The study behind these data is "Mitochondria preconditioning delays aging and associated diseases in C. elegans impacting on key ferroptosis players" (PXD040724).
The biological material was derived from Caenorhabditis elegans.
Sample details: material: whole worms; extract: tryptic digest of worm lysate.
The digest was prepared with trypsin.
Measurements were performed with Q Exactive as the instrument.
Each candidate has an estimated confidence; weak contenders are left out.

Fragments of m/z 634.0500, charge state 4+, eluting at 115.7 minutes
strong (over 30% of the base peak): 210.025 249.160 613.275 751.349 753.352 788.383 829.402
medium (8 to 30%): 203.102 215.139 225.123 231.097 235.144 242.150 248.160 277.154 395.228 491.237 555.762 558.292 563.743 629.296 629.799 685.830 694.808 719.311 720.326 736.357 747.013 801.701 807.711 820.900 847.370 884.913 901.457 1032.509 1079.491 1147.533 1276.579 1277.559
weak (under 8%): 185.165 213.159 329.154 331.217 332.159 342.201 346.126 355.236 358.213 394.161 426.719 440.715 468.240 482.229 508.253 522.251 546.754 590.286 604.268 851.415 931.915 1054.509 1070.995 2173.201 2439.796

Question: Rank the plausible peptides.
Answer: LYVSGVREDHTEDMLTEYFTK (very strong, 99%)

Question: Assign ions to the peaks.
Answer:
248.16  y2
249.16  a2
277.15  b2
346.13  internal-TED
358.21  b3-H2O
394.16  internal-TEY
395.23  y3
558.29  y4
629.80  precursor-NH3⁴⁺
751.35  b13²⁺
788.38  y6
1032.51  y8
1079.49  y18²⁺
1147.53  y9
1276.58  y10

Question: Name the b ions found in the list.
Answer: b2 and b13.

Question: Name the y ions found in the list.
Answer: y2, y3, y4, y6, y8, y9, y10 and y18.